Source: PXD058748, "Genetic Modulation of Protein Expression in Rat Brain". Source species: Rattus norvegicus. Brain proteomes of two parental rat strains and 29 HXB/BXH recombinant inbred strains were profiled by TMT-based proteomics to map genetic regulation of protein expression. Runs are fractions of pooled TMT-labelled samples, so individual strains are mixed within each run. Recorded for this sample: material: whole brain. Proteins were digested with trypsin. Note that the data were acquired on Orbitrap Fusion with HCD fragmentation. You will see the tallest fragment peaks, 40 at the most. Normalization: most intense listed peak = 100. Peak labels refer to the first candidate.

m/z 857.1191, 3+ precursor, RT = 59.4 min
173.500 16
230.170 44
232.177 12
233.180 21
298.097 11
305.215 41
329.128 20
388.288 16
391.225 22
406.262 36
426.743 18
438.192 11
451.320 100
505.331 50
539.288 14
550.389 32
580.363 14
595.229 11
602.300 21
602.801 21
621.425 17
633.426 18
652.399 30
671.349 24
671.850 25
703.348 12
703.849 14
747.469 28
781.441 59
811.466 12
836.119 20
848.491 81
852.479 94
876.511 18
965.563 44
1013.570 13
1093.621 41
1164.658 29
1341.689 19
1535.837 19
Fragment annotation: 298.097 (int. C(+57.02)H); 305.215 (cleaved tag); 329.128 (int. PAC(+57.02)); 406.262 (b1); 451.320 (y1); 505.331 (b2); 539.288 (y6^2); 550.389 (y2); 595.229 (int. PAC(+57.02)HE); 633.426 (y3-CH4SO); 652.399 (b3); 671.349 (y9-CH4SO^2); 671.850 (y9-CH4SO^2 isotope); 703.348 (y9^2); 703.849 (y9^2 isotope); 747.469 (y4-CH4SO); 781.441 (b4); 811.466 (y4); 852.479 (b5); 876.511 (y5-CH4SO); 965.563 (b6); 1013.570 (y6-CH4SO); 1093.621 (b7); 1164.658 (b8); 1341.689 (y9-CH4SO)
Match: (+304.21)-TVFEALQAPAC(+57.02)HENM(+15.99)VK(+304.21)
Estimated confidence: very high, 99%
Alternative assignments: none close
Modifications: a TMTpro tag on the N-terminus, carbamidomethylation on C11, oxidation on M15 and a TMTpro tag on K17; Intensity explained: 69%; Bond coverage: 12 of 16; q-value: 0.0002; Organism: Rattus norvegicus; Precursor neutral mass: 2568.335 Da; Order not shown by the fragments: P9-C11, H12-E13, N14-M15